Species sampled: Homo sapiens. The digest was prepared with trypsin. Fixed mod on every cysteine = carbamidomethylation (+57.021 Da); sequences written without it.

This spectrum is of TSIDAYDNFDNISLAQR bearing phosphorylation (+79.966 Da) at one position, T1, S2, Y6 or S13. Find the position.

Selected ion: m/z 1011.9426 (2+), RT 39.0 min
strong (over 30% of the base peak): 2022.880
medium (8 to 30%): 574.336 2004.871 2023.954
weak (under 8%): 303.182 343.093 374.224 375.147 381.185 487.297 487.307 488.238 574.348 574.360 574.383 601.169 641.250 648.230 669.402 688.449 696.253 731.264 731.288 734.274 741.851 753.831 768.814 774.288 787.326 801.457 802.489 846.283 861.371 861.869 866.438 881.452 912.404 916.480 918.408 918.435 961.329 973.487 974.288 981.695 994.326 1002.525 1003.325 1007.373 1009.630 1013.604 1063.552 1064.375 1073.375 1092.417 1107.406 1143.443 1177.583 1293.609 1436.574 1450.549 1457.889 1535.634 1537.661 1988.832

Y6 bears the modification, and the peptide is TSIDAY(+79.97)DNFDNISLAQR. The observation of b5 at 488.238, y14^2 at 861.371 and y12 at 1535.634 is consistent with Y6 and inconsistent with S2. Evidence: b5 at 488.238, y14^2 at 861.371 and y12 at 1535.634. Fits Y6. Does not fit T1. The fragment evidence, y5 at 574.336, y7 at 801.457 and y9 at 1063.552, agrees with Y6 but not with S13.

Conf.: 99%
Fragment assignments:
  303.182 y2
  487.297 y4
  488.238 b5
  574.336 y5
  669.402 y6-18
  731.264 b6
  801.457 y7
  846.283 b7
  861.371 y14^2
  861.869 y14^2+i
  916.480 y8
  1063.552 y9
  1107.406 b9
  1177.583 y10
  1535.634 y12
  2022.880 prec